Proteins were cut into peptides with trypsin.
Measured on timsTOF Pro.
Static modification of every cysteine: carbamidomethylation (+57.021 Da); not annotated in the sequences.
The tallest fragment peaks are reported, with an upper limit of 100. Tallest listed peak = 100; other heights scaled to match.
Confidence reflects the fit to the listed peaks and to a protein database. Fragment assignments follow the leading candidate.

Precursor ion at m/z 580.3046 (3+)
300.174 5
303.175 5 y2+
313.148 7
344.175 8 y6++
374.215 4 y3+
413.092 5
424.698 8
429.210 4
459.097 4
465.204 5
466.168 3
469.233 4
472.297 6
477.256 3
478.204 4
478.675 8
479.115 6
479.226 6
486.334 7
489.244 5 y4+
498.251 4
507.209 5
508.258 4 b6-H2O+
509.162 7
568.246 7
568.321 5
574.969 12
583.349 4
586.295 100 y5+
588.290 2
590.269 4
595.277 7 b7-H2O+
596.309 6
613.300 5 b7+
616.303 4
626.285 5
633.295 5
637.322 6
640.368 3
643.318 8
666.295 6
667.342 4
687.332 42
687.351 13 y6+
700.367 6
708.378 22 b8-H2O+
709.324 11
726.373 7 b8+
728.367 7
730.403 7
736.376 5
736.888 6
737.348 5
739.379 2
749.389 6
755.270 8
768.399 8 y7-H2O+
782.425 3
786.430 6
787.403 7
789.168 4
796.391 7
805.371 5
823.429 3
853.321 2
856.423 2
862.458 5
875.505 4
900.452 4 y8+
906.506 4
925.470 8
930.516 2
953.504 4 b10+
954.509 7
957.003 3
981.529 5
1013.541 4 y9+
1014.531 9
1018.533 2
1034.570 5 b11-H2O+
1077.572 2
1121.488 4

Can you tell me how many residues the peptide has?
17 residues.

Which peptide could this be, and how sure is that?
GPATAQSLINVTPDAQR, probability 99%

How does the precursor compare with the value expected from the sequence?
Using the theoretical m/z of 580.3076, one obtains an error of -5.2 ppm.

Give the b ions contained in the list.
b7, b8 and b10.